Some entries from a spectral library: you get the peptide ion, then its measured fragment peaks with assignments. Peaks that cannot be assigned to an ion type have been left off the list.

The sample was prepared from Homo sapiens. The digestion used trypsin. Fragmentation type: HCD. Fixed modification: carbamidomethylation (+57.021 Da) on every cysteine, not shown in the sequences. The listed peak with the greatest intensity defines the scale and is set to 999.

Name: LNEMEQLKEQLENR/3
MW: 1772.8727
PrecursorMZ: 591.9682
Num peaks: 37
175.12 98 y1
200.14 85 a2
211.11 275 b2-NH3
216.10 46 NE-CO internal
226.08 63 NE-H2O internal
228.14 689 b2
233.10 38 EM-CO internal
240.10 69 EQ-H2O internal
243.13 38 LE internal
244.09 86 NE internal
258.11 162 EQ internal
261.09 82 EM internal
272.14 52 y2-NH3
289.16 352 y2
340.15 220 b3-NH3
357.18 146 b3
375.14 49 NEM internal
389.15 135 MEQ internal
418.21 359 y3
458.75 225 y7²⁺
515.29 224 y8²⁺
531.29 283 y4
570.32 158 y9-H2O²⁺
570.81 234 y9-NH3²⁺
579.32 194 y9²⁺
634.84 266 y10-H2O²⁺
635.34 289 y10-H2O²⁺ isotope
643.84 562 y10²⁺
659.35 286 y5
709.36 698 y11²⁺
764.87 421 y12-H2O²⁺
773.88 886 y12²⁺
788.39 669 y6
822.40 293 y13-NH3²⁺
830.90 999 y13²⁺
916.48 542 y7
1029.57 276 y8
Posterior probability: 99%